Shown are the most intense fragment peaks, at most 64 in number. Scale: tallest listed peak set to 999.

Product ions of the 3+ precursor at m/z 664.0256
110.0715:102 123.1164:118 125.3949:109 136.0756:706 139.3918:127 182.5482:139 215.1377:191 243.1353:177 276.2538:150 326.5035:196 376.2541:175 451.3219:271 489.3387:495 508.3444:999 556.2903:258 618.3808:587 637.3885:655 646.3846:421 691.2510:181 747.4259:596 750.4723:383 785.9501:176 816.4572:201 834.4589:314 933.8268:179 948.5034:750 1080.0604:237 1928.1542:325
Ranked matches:
  (tmtpro)-ALEESNYELEGK(tmtpro) [high]
Mods: a TMTpro tag on the N-terminus and a TMTpro tag on K12; Formula: C75[13C]14H142N16[15N]4O30; Source protein: Keratin, type I cytoskeletal 10 (KRT10, P13645); Residues: 166-177; Protein's organism: Homo sapiens; Stretches of unproven order: Y7-E8
Fragment annotation:
m/z 136.0756: imm Y
m/z 243.1353: LE internal
m/z 376.2541: b1
m/z 451.3219: y1
m/z 489.3387: b2
m/z 508.3444: y2
m/z 618.3808: b3
m/z 637.3885: y3
m/z 747.4259: b4
m/z 750.4723: y4
m/z 834.4589: b5
m/z 948.5034: b6

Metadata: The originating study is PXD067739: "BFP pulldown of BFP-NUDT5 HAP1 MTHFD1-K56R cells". The sample was obtained from Homo sapiens. The sample: strain: HAP1; material: cells; genotype: MTHFD1 K56R; extract: BFP pulldown. The peptides result from digestion with trypsin. Recorded with HCD fragmentation (instrument: Orbitrap Fusion Lumos).